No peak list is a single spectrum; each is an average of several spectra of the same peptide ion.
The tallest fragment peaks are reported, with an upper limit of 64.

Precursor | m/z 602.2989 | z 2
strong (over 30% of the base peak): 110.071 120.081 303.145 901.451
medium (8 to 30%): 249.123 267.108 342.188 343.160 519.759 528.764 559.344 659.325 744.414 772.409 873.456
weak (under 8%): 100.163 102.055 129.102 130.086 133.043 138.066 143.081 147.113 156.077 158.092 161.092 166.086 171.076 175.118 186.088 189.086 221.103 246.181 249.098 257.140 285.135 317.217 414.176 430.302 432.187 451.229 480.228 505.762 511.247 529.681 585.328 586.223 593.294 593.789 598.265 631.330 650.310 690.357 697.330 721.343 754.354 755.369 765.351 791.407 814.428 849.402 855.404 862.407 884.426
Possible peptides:
  NARPGYLEHF (confidence 99%)
Monoisotopic mass: 1202.5833 Da; Share of listed intensity explained: 73%; Bonds covered: 7 of 9; Protein: Superoxide dismutase [Fe] (sodB, P0AGD3); Position in protein: 169-178; Species: Escherichia coli; Order not shown by the fragments: N1-A2, G5-Y6
Fragment assignments: 110.071: imm(H), 901.451: b8, 303.145: y2, 120.081: imm(F), 873.456: a8, 519.759: b9++, 772.409: b7, 342.188: b3, 744.414: a7, 659.325: b6, 267.108: internal EH, 285.135: y2-H2O, 249.098: internal EH-H2O, 862.407: y7, 102.055: imm(E), 593.789: precursor-NH3++, 186.088: b2, 593.294: precursor-H2O++, 697.330: internal PGYLEH, 158.092: a2, 432.187: y3, 884.426: b8-NH3, 414.176: y3-H2O, 631.330: a6, 451.229: b8++, 765.351: y6, 166.086: y1, 511.247: b9-NH3++

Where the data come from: The sample was prepared from Escherichia coli. Frag. method: HCD.